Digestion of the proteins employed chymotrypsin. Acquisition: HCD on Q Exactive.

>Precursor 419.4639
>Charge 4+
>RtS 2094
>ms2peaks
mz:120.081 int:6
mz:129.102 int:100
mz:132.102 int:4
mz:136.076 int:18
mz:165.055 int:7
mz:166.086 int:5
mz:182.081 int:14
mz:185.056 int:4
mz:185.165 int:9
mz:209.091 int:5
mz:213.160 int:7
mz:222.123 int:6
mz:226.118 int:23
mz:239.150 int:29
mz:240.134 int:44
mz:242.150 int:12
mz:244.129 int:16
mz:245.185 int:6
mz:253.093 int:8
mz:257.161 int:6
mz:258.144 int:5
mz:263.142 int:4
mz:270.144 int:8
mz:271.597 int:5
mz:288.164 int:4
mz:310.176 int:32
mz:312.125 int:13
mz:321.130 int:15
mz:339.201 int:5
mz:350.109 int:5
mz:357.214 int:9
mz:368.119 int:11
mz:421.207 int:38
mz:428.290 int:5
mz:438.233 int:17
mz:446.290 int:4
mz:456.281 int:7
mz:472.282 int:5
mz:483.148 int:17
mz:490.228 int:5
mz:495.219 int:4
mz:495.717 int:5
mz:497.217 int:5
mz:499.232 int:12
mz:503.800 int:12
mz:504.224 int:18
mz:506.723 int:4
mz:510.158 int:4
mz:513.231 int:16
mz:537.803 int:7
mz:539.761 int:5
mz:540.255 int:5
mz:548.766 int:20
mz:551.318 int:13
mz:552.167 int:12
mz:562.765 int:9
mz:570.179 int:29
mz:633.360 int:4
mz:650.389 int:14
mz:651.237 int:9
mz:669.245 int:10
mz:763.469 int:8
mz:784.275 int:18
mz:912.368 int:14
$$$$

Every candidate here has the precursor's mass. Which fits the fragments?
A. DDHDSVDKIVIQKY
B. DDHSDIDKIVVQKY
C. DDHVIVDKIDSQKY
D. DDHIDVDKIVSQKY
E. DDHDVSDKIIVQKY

Option: A; peptide: DDHDSVDKIVIQKY. In terms of matched b and y ions, the counts are 16 for A, 5 for B, 5 for C, 5 for D and 13 for E.

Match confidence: secure, 99%
Peak identities: [(421.207, "y3-NH3"), (310.176, "y2"), (570.179, "b5"), (504.224, "b9-H2O++"), (784.275, "b7"), (136.076, "imm Y"), (483.148, "b4"), (438.233, "y3"), (513.231, "b9++"), (244.129, "DK internal"), (650.389, "y5"), (182.081, "y1"), (912.368, "b8"), (551.318, "y4"), (503.800, "y8++"), (242.150, "IQ internal"), (552.167, "b5-H2O"), (368.119, "b3"), (669.245, "b6"), (357.214, "DKI internal"), (185.165, "IV-CO internal"), (562.765, "b10++"), (651.237, "b6-H2O"), (763.469, "y6"), (253.093, "DH internal"), (213.160, "IV internal"), (456.281, "VDKI internal"), (257.161, "QK internal"), (350.109, "b3-H2O"), (633.360, "y5-NH3"), (446.290, "y7++")]